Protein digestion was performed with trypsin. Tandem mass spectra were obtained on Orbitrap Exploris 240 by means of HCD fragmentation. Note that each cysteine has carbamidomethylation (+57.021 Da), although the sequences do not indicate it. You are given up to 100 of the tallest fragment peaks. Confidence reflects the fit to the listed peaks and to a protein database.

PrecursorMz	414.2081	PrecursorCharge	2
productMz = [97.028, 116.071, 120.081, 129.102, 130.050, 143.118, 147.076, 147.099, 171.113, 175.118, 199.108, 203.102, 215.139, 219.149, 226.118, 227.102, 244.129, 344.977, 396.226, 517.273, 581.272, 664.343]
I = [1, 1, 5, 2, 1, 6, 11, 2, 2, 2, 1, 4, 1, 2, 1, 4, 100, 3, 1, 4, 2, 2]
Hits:
1) VFATM[+15.9949]SR 0.90
Chemical formula: C35H58N10O11S | Monoisotopic mass: 826.4007 Da | Precursor error: +1.1 ppm | Matched intensity: 11% | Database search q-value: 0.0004 | Neutral mass: 826.402 Da
Assigned peaks:
120.081 F immonium
175.118 y1
219.149 a2
517.273 y5-CH4SO
581.272 y5
664.343 y6-CH4SO